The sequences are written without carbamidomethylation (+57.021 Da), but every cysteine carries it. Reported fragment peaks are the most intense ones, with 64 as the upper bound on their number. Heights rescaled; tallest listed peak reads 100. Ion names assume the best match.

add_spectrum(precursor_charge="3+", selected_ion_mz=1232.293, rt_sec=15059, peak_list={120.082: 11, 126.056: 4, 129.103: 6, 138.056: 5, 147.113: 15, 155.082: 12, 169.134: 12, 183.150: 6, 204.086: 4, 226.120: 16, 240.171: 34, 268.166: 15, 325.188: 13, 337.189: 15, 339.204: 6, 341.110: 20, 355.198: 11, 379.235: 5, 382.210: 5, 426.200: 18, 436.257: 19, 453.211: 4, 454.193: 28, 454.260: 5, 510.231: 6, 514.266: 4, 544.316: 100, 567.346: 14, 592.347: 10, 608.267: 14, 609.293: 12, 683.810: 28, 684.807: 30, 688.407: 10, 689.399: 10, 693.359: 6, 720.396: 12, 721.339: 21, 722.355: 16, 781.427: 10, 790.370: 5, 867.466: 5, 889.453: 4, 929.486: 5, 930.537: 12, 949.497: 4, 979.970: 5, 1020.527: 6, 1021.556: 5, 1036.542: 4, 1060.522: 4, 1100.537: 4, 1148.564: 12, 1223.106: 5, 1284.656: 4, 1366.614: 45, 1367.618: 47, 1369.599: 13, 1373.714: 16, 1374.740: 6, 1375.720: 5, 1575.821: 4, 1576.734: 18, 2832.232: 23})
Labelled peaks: y1 +K 147.113, y7 688.407, y10 +SSS 949.497, y13 +PCC 1366.614, y13(2+) 683.810, y15 +PI 1576.734, y22(2+) 1148.564, b3 +(pyro)-QND 341.110, b4 +L 454.193, b6 +PG 608.267, b10 1020.527, y1-18 129.103, b8-18 790.370, b9-18 889.453, a4 426.200, LPG internal 268.166, PVQ internal 325.188, PQL internal 339.204, PGIS internal 355.198, GPVQ internal 382.210, QPIP internal 436.257, PQLGPV internal 592.347, Imm-F 120.082, y13 isotope 1367.618
Interpretation: (pyro)-QNDLPGISVLMTFPQLGPVQPIPCCSSSGGTNLVK - 90%
Molecular formula: C161H260N42O51S3; Theoretical neutral mass: 3693.8205 Da; Intensity explained: 43%; From protein: Kinesin-like protein KIF18A (KIF18A, Q8NI77); Position in protein: 626-660; Species: Homo sapiens; Measured neutral mass: 3693.857 Da

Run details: In terms of species, the sample is from Homo sapiens. Conditions of this sample: material: cell line; strain: A2780. Proteins were proteolysed with trypsin. For these spectra the fragmentation method was HCD.